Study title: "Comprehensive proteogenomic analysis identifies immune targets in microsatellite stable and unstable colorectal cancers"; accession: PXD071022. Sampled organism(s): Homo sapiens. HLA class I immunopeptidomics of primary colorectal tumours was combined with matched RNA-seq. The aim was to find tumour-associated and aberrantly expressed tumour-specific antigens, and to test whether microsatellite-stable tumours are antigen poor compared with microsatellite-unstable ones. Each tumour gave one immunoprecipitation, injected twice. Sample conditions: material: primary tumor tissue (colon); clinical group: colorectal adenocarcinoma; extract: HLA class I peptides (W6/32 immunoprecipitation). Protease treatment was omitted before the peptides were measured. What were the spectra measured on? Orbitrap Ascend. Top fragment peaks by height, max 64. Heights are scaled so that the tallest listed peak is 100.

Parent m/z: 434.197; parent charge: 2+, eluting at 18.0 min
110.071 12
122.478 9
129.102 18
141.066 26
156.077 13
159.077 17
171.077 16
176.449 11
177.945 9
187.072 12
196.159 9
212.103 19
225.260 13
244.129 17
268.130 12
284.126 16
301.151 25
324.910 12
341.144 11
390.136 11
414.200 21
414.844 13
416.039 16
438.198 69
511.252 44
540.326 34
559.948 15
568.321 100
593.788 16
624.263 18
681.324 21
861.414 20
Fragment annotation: 159.08 is a2; 187.07 is b2; 244.13 is y3; 284.13 is b3; 301.15 is y4; 341.14 is b4; 438.20 is b5; 624.26 is b7; 681.32 is y8
Top hit: GEPGPEGPAG
Posterior probability: 99%
Chemical formula: C36H54N10O15 | Explained intensity: 30% | Bonds covered: 6 of 9 | Observed mass: 866.379 Da | Order not fixed by the main ion series: G1-E2, P8-G10